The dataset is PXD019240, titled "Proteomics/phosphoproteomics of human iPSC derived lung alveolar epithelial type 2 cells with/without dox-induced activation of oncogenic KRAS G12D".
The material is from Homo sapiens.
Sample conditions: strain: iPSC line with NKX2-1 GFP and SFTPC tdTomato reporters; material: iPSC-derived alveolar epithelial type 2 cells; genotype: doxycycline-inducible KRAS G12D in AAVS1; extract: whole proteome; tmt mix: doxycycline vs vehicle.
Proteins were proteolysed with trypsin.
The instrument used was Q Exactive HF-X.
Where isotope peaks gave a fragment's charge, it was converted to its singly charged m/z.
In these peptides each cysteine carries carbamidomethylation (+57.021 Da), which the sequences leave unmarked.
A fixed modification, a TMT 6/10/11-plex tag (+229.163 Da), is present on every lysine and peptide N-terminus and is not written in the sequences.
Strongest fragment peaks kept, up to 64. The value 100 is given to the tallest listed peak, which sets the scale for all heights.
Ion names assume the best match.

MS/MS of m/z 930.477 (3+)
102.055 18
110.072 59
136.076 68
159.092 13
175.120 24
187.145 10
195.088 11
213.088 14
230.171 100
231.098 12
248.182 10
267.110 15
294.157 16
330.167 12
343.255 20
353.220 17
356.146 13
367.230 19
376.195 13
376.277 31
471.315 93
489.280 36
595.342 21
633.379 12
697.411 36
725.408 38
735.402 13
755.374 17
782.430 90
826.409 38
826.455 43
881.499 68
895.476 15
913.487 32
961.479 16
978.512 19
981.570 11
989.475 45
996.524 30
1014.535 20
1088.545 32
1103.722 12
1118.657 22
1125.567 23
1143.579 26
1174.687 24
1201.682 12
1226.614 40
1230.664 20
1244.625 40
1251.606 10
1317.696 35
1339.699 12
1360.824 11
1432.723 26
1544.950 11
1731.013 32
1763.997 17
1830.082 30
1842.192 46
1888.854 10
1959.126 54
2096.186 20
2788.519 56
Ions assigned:
ion	m/z
y(1)+	175.120
y(3)+	376.195
y(4)+	489.280
y(6)+	725.408
y(7)+	782.430
y(8)+	881.499
y(11)+	1230.664
y(12)+	1317.696
y(13)+	1432.723
b(1)+	343.255
b(2)+	471.315
b(4)+	697.411
b(5)+	826.455
b(6)+	913.487
b(7)+	1014.535
b(8)+	1143.579
b(9)+	1244.625
b(6)-H2O+	895.476
b(7)-H2O+	996.524
b(8)-H2O+	1125.567
b(9)-H2O+	1226.614
b(10)-H2O+	1339.699
internal-GH	195.088
internal-TE-H2O	213.088
internal-TE	231.098
internal-VGH	294.157
internal-TLD	330.167
internal-PEE	356.146
E immonium	102.055
H immonium	110.072
Y immonium	136.076
intact tag	230.171
Shortlist:
1. LQPEESTETLDSSYVVGHVLNSR (99%)
Mods: only the fixed ones; Theoretical neutral mass: 2788.4082 Da; Intensity explained: 61%; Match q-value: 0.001; From protein: Spindle and centriole-associated protein 1 (SPICE1, Q8N0Z3); Order not shown by the fragments: P3-E4, S13-V15, H18-V19, N21-S22